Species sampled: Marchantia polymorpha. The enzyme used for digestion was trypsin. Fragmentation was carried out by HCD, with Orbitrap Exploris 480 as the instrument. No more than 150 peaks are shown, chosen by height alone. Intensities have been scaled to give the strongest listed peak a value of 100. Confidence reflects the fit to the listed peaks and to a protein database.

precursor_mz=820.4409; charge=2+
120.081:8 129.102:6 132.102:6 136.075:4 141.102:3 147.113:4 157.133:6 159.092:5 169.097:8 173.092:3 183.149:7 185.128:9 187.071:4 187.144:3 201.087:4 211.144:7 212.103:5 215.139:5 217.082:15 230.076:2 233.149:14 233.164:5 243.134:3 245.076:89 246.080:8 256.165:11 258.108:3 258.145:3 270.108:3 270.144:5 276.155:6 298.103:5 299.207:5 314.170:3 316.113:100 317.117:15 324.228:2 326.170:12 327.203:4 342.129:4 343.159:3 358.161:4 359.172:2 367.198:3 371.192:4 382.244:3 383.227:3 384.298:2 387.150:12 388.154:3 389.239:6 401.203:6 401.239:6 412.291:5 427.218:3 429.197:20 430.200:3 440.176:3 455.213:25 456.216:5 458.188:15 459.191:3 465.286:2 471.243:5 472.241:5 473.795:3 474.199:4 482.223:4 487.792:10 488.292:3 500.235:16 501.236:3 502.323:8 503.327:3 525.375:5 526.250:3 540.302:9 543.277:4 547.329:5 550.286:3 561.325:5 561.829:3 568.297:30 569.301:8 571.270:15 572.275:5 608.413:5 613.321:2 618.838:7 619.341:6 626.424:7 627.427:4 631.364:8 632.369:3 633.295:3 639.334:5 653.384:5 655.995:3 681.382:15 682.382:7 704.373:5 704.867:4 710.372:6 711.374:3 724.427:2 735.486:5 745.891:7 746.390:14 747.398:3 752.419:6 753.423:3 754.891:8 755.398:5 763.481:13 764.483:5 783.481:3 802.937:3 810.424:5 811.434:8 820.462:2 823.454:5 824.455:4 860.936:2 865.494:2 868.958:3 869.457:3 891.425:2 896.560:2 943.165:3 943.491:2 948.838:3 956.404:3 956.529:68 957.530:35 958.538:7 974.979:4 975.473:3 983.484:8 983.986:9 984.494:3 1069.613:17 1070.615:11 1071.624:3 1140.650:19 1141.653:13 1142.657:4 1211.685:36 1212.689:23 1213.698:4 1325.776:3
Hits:
* DEAIAALPIDELIEK, almost certain, 99%
Modified residues: none
Observed mass: 1638.867 Da
Peak assignments: 129.102 (y1-H2O), 147.113 (y1), 157.133 (int. AI-CO), 173.092 (int. EA-CO), 183.149 (int. LP-CO), 185.128 (int. AI), 201.087 (int. EA), 211.144 (int. LP), 215.139 (int. EL-CO), 217.082 (a2), 243.134 (int. EL), 245.076 (b2), 246.080 (b2 13C), 256.165 (int. AIA), 258.145 (y2-H2O), 276.155 (y2), 298.103 (b3-H2O), 314.170 (int. EAI), 316.113 (b3), 317.117 (b3 13C), 324.228 (int. LPI), 326.170 (int. PID), 327.203 (int. AIAA), 358.161 (int. IDE), 389.239 (y3), 401.203 (a4), 429.197 (b4), 430.200 (b4 13C), 455.213 (int. PIDE), 456.216 (int. PIDE 13C), 471.243 (int. IDEL), 472.241 (a5), 482.223 (b5-H2O), 500.235 (b5), 501.236 (b5 13C), 502.323 (y4), 503.327 (y4 13C), 543.277 (a6), 568.297 (int. PIDEL), 569.301 (int. PIDEL 13C), 571.270 (b6), 572.275 (b6 13C), 631.364 (y5), 632.369 (y5 13C), 681.382 (int. PIDELI), 682.382 (int. PIDELI 13C), 746.390 (y6), 747.398 (y6 13C), 811.434 (precursor-H2O++), 956.529 (y8), 957.530 (y8 13C), 958.538 (y8 13C2), 1069.613 (y9), 1070.615 (y9 13C), 1071.624 (y9 13C2), 1140.650 (y10), 1141.653 (y10 13C), 1142.657 (y10 13C2), 1211.685 (y11), 1212.689 (y11 13C), 1213.698 (y11 13C2)